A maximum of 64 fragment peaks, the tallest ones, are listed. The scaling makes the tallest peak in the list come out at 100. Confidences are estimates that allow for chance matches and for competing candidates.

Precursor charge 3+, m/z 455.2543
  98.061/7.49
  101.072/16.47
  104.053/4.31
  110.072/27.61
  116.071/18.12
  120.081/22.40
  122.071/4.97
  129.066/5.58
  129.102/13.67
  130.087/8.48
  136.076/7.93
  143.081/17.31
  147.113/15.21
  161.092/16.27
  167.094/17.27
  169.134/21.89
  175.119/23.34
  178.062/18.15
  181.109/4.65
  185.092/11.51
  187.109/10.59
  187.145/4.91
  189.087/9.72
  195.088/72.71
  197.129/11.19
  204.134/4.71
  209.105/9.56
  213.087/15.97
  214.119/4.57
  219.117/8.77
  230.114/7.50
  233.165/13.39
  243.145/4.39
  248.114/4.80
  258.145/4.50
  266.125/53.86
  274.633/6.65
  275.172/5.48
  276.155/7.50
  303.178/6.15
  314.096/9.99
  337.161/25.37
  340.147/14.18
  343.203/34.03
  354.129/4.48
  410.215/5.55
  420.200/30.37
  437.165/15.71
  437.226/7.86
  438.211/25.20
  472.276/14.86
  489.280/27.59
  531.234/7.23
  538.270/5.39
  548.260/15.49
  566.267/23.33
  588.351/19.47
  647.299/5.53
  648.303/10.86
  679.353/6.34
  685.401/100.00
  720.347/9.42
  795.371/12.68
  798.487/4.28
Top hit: GHAATQLPVK[+58.0055]QR, 0.75
Precursor neutral mass: 1362.741 Da
Assignments:
  685.401 y5+
  195.088 b2+
  266.125 b3+
  343.203 y5++
  420.200 b5-H2O+
  110.072 imm H
  489.280 y3+
  337.161 b4+
  438.211 b5+
  175.119 y1+
  566.267 b6+
  169.134 internal PV-CO
  588.351 y4+
  143.081 internal AA
  167.094 a2+
  101.072 imm Q
  548.260 b6-H2O+
  197.129 internal PV
  209.105 internal HA
  230.114 internal TQ
  274.633 b6-H2O++
  679.353 b7+
  303.178 y2+
  410.215 a5+
  538.270 a6+
  248.114 b3-H2O+
  181.109 internal HA-CO
  798.487 y6+

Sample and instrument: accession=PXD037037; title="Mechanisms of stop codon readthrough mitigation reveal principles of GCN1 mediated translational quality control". Organisms in this study: Caenorhabditis elegans and Homo sapiens. The protein sample was treated with trypsin for digestion. For these measurements the instrument was Q Exactive HF and fragmentation was done by HCD.